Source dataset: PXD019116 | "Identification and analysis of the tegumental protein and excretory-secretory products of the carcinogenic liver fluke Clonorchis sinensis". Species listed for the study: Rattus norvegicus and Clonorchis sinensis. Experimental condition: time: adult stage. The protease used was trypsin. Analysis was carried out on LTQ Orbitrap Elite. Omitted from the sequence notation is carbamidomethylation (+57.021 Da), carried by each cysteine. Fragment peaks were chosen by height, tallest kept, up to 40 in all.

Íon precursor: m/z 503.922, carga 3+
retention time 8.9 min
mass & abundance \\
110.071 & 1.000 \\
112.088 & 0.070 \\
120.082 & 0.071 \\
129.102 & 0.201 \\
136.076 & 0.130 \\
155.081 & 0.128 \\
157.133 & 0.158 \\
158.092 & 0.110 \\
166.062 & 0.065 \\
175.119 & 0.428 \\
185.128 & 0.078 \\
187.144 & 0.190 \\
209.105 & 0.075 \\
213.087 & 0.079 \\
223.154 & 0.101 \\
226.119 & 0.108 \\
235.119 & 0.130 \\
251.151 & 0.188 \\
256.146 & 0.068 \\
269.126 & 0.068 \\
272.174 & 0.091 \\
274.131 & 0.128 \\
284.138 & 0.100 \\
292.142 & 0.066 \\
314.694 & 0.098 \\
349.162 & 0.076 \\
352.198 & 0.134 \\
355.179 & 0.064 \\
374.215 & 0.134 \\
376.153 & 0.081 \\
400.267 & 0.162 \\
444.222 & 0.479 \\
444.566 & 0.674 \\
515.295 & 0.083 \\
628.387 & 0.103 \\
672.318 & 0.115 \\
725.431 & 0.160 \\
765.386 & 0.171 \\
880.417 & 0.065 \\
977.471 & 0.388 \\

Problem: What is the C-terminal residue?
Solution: R, that is, arginine.

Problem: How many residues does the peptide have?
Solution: The peptide is 13 residues long.

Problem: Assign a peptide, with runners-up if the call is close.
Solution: LAPNHPDYVEAQR (prob. 99%)

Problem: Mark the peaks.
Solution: 175.119 -> y1 | 374.215 -> y3 | 765.386 -> y6 | 880.417 -> y7 | 977.471 -> y8 | 185.128 -> b2 | 158.092 -> y1-NH3 | 157.133 -> a2 | 349.162 -> PNH internal | 376.153 -> PDY internal | 110.071 -> imm(H) | 112.088 -> imm(R-NH3) | 136.076 -> imm(Y)